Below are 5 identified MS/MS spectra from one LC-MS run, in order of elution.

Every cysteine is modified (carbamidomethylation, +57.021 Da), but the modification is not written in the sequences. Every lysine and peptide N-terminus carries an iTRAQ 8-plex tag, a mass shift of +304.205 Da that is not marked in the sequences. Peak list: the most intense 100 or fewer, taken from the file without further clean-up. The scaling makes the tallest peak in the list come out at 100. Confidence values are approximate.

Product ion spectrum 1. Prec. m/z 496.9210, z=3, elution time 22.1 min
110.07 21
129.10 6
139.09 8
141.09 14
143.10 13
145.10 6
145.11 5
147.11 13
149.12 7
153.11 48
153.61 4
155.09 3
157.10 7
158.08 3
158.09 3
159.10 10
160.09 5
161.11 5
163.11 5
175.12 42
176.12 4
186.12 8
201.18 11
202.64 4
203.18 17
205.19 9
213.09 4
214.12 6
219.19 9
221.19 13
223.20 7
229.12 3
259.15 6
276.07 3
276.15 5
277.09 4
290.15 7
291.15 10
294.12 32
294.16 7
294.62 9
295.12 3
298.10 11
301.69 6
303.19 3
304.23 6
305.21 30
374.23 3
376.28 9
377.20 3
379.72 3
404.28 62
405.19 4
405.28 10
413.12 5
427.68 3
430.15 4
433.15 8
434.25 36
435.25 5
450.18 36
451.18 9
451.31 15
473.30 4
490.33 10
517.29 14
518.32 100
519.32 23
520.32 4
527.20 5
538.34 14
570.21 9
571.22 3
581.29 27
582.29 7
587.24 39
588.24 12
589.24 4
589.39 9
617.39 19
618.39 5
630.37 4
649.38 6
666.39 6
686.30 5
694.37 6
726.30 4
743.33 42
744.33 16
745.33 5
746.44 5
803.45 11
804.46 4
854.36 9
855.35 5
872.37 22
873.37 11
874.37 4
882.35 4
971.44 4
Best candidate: VNVEGVHCDR
Assignment confidence: 99%
Other candidates: none
Calculated mass: 1487.7458 Da
Fragment ions: imm H = 110.07; int. GV-CO = 129.10; int. GV = 157.10; y1-NH3 = 158.09; y1 = 175.12; y1 isotope = 176.12; int. NV-CO = 186.12; int. NV = 214.12; int. VE = 229.12; int. CD = 276.07; y2 = 290.15; y4^2 = 294.12; int. GVH = 294.16; y4^2 isotope = 294.62; y4^2 2nd isotope = 295.12; int. HC = 298.10; a1 = 376.28; b1 = 404.28; b1 isotope = 405.28; int. HCD = 413.12; y7-H2O^2 = 427.68; y3-NH3 = 433.15; y3 = 450.18; y3 isotope = 451.18; a2 = 490.33; b2 = 518.32; b2 isotope = 519.32; b2 2nd isotope = 520.32; y4-NH3 = 570.21; y4-NH3 isotope = 571.22; y4 = 587.24; y4 isotope = 588.24; y4 2nd isotope = 589.24; a3 = 589.39; b3 = 617.39; b3 isotope = 618.39; y5 = 686.30; y6-NH3 = 726.30; y6 = 743.33; y6 isotope = 744.33; y6 2nd isotope = 745.33; b4 = 746.44; b5 = 803.45; b5 isotope = 804.46; y7-H2O = 854.36; y7-H2O isotope = 855.35; y7 = 872.37; y7 isotope = 873.37; y7 2nd isotope = 874.37; y8 = 971.44

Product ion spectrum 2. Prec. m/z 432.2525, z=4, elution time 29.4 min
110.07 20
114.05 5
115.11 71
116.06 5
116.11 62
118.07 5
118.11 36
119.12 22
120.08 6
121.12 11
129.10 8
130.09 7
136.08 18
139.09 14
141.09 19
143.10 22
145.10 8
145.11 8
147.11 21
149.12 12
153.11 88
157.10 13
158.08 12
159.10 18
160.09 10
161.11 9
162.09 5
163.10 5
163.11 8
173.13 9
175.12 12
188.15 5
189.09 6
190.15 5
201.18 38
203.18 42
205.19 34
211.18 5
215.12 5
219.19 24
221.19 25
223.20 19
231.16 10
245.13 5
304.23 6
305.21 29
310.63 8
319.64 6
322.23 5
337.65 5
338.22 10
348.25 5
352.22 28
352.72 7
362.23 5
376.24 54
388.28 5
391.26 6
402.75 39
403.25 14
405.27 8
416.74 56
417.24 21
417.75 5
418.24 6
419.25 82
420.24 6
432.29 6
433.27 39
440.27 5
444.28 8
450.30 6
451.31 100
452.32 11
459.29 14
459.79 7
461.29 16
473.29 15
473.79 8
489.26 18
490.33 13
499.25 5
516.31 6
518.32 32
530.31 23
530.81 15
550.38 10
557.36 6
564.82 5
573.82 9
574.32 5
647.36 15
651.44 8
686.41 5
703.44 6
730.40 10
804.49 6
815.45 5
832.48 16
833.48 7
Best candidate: RIEELNSEK
Assignment confidence: 99%
Other candidates: none
Calculated mass: 1724.9882 Da
Fragment ions: reporter = 115.11; reporter = 116.11; reporter = 118.11; reporter = 119.12; reporter = 121.12; b1^2 = 231.16; b3^2 = 352.22; b3^2 isotope = 352.72; b4^2 = 416.74; b4^2 isotope = 417.24; b4^2 2nd isotope = 417.75; y1 = 451.31; y1 isotope = 452.32; b5^2 = 473.29; b5^2 isotope = 473.79; b6^2 = 530.31; b6^2 isotope = 530.81; b2-NH3 = 557.36; b7-H2O^2 = 564.82; b7^2 = 573.82; b7^2 isotope = 574.32; b3-NH3 = 686.41; b3 = 703.44; a4 = 804.49; b4-NH3 = 815.45; b4 = 832.48; b4 isotope = 833.48

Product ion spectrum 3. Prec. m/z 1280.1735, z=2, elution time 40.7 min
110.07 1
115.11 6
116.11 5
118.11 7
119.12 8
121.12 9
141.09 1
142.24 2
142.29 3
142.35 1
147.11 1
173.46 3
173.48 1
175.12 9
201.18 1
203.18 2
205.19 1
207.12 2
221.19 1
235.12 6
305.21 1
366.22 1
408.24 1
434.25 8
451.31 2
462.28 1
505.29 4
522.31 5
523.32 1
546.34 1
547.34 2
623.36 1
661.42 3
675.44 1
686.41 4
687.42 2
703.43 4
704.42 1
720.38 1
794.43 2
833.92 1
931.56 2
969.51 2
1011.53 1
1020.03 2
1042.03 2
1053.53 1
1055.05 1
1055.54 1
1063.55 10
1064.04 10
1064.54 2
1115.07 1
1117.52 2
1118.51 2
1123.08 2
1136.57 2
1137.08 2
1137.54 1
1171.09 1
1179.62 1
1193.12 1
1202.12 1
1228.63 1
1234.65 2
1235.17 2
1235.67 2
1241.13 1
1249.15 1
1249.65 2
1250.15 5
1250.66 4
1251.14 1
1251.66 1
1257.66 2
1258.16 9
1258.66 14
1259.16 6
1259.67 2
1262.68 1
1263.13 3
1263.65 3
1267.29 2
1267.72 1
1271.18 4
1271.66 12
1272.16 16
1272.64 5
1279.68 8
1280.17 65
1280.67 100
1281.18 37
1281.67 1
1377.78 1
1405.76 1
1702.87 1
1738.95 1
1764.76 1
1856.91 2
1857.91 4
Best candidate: EIRPGGNYTITCVGNTPHLR
Assignment confidence: 99%
Other candidates: none
Calculated mass: 2558.3330 Da
Fragment ions: imm H = 110.07; reporter = 115.11; reporter = 116.11; reporter = 118.11; reporter = 119.12; reporter = 121.12; y1 = 175.12; int. PH-CO = 207.12; int. PH = 235.12; y3-NH3 = 408.24; b1 = 434.25; y4-NH3 = 505.29; y4 = 522.31; y4 isotope = 523.32; b2 = 547.34; y5 = 623.36; a3 = 675.44; b3-NH3 = 686.41; b3-NH3 isotope = 687.42; b3 = 703.43; y6-NH3 = 720.38; y7 = 794.43; b12^2 = 833.92; y9 = 1053.53; y19-NH3^2 = 1055.05; y19-NH3^2 isotope = 1055.54; y19^2 = 1063.55; y19^2 isotope = 1064.04; y19^2 2nd isotope = 1064.54; b18^2 = 1136.57; b18^2 isotope = 1137.08; y10-NH3 = 1137.54; b19^2 = 1193.12; y11-H2O = 1249.65; parent-H2O^2 = 1271.18; parent-NH3^2 = 1271.66; parent-NH3^2 isotope = 1272.16; parent^2 = 1280.17; parent^2 isotope = 1280.67; parent^2 2nd isotope = 1281.18; parent^2 3rd isotope = 1281.67; a10 = 1377.78; b10 = 1405.76; y17 = 1856.91; y17 isotope = 1857.91

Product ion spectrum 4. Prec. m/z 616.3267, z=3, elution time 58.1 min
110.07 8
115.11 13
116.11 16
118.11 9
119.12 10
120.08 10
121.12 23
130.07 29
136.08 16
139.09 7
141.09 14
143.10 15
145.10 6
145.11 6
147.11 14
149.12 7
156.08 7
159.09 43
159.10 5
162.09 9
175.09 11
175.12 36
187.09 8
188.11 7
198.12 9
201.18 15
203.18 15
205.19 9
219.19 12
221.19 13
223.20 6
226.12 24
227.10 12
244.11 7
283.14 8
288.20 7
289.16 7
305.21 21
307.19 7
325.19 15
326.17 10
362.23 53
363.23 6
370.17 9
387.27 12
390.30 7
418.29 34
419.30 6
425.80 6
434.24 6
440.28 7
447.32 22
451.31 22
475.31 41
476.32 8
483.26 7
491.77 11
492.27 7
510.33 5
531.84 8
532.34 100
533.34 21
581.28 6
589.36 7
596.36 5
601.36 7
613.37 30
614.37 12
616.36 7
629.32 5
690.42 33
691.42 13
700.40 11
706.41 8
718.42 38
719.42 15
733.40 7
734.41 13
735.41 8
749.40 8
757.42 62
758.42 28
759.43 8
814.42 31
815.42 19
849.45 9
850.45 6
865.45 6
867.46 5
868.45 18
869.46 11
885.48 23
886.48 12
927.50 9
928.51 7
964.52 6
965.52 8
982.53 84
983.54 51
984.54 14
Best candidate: GIGWM[Oxidation]PQGSPEVLR
Assignment confidence: 99%
Other candidates: none
Calculated mass: 1845.9714 Da
Fragment ions: reporter = 115.11; reporter = 116.11; reporter = 118.11; reporter = 119.12; reporter = 121.12; imm W = 159.09; y1 = 175.12; int. PQ-CO = 198.12; int. PQ = 226.12; int. PE = 227.10; int. GW = 244.11; int. PQG = 283.14; y2 = 288.20; y5^2 = 307.19; b1 = 362.23; b1 isotope = 363.23; int. PQGS = 370.17; y3 = 387.27; y8-H2O^2 = 434.24; a2 = 447.32; b2 = 475.31; b2 isotope = 476.32; y9-NH3^2 = 483.26; y9^2 = 491.77; y9^2 isotope = 492.27; b3 = 532.34; b3 isotope = 533.34; y5 = 613.37; y5 isotope = 614.37; a4 = 690.42; a4 isotope = 691.42; y6 = 700.40; b4 = 718.42; b4 isotope = 719.42; y7 = 757.42; y7 isotope = 758.42; y7 2nd isotope = 759.43; b5 = 865.45; y8-H2O = 867.46; y8-NH3 = 868.45; y8-NH3 isotope = 869.46; y8 = 885.48; y8 isotope = 886.48; y9-H2O = 964.52; y9-NH3 = 965.52; y9 = 982.53; y9 isotope = 983.54; y9 2nd isotope = 984.54

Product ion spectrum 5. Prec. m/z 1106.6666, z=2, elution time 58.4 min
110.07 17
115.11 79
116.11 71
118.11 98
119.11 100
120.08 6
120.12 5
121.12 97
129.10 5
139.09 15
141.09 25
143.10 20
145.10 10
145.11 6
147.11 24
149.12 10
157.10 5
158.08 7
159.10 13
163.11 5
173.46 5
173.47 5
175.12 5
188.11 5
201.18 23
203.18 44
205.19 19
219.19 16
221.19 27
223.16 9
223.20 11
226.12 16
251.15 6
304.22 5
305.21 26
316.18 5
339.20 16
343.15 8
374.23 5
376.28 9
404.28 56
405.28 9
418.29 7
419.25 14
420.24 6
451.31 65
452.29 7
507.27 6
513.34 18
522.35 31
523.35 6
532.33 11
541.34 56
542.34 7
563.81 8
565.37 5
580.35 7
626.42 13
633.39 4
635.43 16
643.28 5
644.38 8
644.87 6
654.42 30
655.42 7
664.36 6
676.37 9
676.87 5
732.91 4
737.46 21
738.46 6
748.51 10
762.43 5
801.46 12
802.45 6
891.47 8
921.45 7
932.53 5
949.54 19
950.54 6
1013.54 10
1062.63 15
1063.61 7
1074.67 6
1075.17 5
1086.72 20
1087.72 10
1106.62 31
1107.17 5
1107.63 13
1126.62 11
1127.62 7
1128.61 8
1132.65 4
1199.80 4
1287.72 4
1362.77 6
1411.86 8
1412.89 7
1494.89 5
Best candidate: VHIM[Oxidation]PDIPQIILAK
Assignment confidence: 99%
Other candidates: none
Calculated mass: 2211.3275 Da
Fragment ions: imm H = 110.07; reporter = 115.11; reporter = 116.11; reporter = 118.11; reporter = 119.11; reporter = 120.12; reporter = 121.12; int. IPQ = 339.20; a1 = 376.28; b1 = 404.28; b1 isotope = 405.28; y1 = 451.31; int. IPQI = 452.29; a2 = 513.34; y2 = 522.35; y2 isotope = 523.35; b2 = 541.34; b2 isotope = 542.34; b7^2 = 563.81; int. PQIIL = 565.37; a3 = 626.42; y3 = 635.43; b3 = 654.42; b3 isotope = 655.42; int. PDIPQI = 664.36; b9^2 = 676.37; b9^2 isotope = 676.87; b10^2 = 732.91; b4-CH4SO = 737.46; b4-CH4SO isotope = 738.46; y4 = 748.51; b4 = 801.46; b6 = 1013.54; parent-CH4SO^2 = 1074.67; parent-CH4SO^2 isotope = 1075.17; y7 = 1086.72; y7 isotope = 1087.72; b7 = 1126.62; b7 isotope = 1127.62; y8 = 1199.80; y10 = 1411.86

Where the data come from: Species of origin: Sus scrofa domesticus. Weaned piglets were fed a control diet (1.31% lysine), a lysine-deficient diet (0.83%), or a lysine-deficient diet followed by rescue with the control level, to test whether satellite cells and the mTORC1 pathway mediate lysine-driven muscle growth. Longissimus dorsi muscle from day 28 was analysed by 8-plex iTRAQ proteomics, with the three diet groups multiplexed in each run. Sample conditions: run type: fraction series; strain: Duroc x Landrace x Large White crossbred; material: longissimus dorsi skeletal muscle; multiplexed diets: control (1.31% lysine), lysine deficiency (0.83% lysine), lysine rescue, pooled reference; fraction: 8. Enzyme: trypsin. Which instrument and fragmentation? Orbitrap Fusion and HCD.